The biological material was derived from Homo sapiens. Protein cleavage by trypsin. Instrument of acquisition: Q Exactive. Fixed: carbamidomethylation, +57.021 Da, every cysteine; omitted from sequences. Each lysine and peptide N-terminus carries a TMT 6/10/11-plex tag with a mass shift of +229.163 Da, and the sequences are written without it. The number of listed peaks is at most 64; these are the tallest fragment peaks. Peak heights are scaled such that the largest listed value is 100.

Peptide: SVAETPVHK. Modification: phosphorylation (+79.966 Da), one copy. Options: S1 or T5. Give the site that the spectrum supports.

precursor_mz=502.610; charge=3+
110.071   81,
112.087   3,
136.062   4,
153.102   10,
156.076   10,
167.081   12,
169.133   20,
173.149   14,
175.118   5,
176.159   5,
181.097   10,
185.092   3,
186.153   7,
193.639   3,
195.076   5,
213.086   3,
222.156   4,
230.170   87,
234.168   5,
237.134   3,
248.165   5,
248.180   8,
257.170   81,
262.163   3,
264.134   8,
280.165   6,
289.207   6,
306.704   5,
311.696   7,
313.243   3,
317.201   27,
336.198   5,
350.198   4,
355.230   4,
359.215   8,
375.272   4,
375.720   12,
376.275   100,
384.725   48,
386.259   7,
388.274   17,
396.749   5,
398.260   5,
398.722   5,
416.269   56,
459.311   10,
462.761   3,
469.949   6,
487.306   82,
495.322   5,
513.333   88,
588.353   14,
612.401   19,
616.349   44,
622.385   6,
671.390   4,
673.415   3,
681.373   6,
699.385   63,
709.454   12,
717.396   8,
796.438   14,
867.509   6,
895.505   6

Result: site T5, SVAET(+79.97)PVHK. Supporting ion data: b2 at 416.269, b3 at 487.306 and b4 at 616.349. Fit: T5, not S1.

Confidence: firm
Annotation: imm. H (110.071) | cleaved tag (230.170) | internal VH (237.134) | y2^2+ (257.170) | a1 (289.207) | y3^2+ (306.704) | b1 (317.201) | y4^2+ (355.230) | y1 (376.275) | a2 (388.274) | y5-98^2+ (396.749) | b2-18 (398.260) | b2 (416.269) | a3 (459.311) | precursor-98^3+ (469.949) | b3 (487.306) | y2-18 (495.322) | y2 (513.333) | a4 (588.353) | y3 (612.401) | b4 (616.349) | b5-98 (699.385) | y4 (709.454) | b6-98 (796.438) | b7-98 (895.505)